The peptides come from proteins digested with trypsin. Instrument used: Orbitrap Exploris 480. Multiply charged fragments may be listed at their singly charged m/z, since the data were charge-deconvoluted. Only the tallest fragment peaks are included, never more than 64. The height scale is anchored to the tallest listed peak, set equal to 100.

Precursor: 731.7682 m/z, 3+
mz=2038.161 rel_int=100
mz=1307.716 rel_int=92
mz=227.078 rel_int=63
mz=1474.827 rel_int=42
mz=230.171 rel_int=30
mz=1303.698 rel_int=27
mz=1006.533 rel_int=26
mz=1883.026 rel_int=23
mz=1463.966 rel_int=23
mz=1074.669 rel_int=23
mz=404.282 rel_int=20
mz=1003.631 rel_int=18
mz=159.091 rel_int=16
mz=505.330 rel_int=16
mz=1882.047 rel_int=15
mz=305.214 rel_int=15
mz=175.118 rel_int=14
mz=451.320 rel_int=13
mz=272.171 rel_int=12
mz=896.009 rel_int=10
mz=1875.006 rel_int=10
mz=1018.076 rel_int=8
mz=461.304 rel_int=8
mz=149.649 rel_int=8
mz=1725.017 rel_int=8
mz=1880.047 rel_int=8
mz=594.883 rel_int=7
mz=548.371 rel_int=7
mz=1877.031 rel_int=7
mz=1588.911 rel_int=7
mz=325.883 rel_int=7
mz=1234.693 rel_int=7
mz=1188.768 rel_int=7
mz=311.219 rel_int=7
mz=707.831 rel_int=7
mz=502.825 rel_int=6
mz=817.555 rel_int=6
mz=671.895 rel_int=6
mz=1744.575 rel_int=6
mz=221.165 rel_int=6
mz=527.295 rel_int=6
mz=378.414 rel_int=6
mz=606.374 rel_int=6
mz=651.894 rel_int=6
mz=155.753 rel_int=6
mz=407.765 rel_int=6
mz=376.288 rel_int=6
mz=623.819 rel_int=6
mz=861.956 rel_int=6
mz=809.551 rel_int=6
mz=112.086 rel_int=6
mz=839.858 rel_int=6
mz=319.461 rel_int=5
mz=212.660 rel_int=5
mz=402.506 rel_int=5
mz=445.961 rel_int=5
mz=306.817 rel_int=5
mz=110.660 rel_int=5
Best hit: [TMTpro]-VTTIGDDIAWIK[TMTpro]PR (0.99)
Modified residues: a TMTpro tag on the N-terminus and a TMTpro tag on K12; Calculated monoisotopic mass: 2192.2814 Da; Precursor error: +0.6 ppm; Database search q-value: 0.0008; Precursor neutral mass: 2192.283 Da
Marked peaks: y1 175.118, y2 272.171, y4 817.555, y5 1003.631, y6 1074.669, y8^2 651.894, y10 1474.827, b1 404.282, b2 505.330, b3 606.374, b7 1006.533, a1 376.288, R-NH3 immonium 112.086, W immonium 159.091, whole tag 305.214